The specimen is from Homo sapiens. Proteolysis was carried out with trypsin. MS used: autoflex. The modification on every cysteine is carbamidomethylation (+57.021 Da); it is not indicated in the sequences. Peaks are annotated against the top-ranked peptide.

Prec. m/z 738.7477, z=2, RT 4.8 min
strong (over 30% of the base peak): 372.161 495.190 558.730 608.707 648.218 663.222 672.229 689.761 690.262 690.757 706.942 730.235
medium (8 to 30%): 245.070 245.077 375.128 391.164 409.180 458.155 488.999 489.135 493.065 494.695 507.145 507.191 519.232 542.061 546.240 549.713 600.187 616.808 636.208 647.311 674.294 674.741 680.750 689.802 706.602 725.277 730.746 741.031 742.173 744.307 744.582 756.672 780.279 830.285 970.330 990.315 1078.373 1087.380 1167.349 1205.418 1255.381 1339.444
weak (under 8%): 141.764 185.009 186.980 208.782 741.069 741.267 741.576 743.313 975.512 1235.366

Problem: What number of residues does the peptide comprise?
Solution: Length: 12 residues.

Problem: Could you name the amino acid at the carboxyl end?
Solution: That is aspartate (D).

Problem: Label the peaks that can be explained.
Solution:
- y2-H2O, 245.077
- b7-H3PO4 2+, 372.161
- b4, 409.180
- b5, 546.240
- b10-H3PO4 2+, 558.730
- y5, 636.208
- b11-H2O 2+, 663.222
- b11 2+, 672.229
- b6, 674.294
- p-H3PO4 2+, 689.761
- p-H3PO4 2+ 13C, 690.262
- p-NH3 2+, 730.235
- b7-H3PO4, 743.313
- b8, 970.330
- y10-NH3, 1235.366
- y11, 1339.444

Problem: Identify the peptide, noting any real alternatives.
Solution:
  HSSPHQS[Phospho]EDEED	0.99